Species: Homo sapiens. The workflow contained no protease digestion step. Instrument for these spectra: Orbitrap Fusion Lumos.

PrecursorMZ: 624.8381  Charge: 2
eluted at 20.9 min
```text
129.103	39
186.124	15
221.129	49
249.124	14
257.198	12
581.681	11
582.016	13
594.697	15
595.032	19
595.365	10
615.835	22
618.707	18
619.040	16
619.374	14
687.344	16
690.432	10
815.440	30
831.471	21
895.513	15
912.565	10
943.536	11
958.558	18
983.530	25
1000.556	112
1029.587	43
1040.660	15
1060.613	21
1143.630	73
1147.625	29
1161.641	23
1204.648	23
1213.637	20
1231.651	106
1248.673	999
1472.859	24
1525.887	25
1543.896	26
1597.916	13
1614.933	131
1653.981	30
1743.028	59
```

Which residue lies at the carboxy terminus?
S = serine.

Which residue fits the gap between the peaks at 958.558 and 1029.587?
The gap equals 71.029 and corresponds to alanine (A), which has a residue mass of 71.037.

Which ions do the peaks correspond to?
{"a2": 221.129, "b2": 249.124, "prec-H2O^2": 615.835, "y7": 687.344, "b6": 690.432, "y8": 815.440, "y9": 943.536, "b9": 958.558, "y10-NH3": 983.530, "y10": 1000.556, "b10": 1029.587, "b11": 1143.630, "y11": 1147.625, "prec": 1248.673}

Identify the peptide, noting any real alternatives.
{"TFGKKKGPNANS": "99%"}

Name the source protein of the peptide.
Ubiquitin-like FUBI-ribosomal protein eS30 fusion protein (FAU, P62861), residues 122 to 133.

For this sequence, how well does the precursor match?
Computed m/z 624.8384, giving -0.5 ppm error.